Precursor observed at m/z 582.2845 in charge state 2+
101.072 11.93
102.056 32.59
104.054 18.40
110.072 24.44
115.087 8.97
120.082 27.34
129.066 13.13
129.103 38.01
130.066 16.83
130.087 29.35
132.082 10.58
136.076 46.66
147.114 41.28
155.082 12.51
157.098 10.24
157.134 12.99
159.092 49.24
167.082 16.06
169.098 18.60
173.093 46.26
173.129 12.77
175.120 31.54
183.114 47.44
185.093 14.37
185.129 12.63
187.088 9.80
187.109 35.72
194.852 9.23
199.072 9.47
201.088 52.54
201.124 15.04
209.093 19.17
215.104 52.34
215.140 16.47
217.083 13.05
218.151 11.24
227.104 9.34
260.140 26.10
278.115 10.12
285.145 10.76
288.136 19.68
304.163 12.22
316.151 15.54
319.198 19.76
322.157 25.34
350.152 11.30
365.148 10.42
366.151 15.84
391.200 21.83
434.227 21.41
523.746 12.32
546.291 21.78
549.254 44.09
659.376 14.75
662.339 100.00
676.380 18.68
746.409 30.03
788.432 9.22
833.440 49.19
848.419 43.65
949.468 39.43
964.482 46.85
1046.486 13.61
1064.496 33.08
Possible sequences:
* VDTWLDDTAK (confidence 0.99)
Mods: none
Calculated monoisotopic mass: 1162.5506 Da
Intensity explained: 40%
Source protein: Cytoplasmic dynein 1 heavy chain 1 (DYNC1H1, Q14204)
Position in protein: 4219-4228
Precursor neutral mass: 1162.554 Da
Peak assignments:
662.339  y6
215.104  b2
159.092  imm W
549.254  y5
848.419  y7
147.114  y1
949.468  y8
129.103  y1-H2O
187.109  a2
1064.496  y9
130.087  y1-NH3
434.227  y4
319.198  y3
316.151  b3
201.124  y2-NH3
1046.486  y9-H2O
523.746  y9-H2O^2+
218.151  y2

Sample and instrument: Species: Homo sapiens. Sample details: material: saliva; clinical group: healthy; fraction: 2. MS/MS fragmentation: HCD.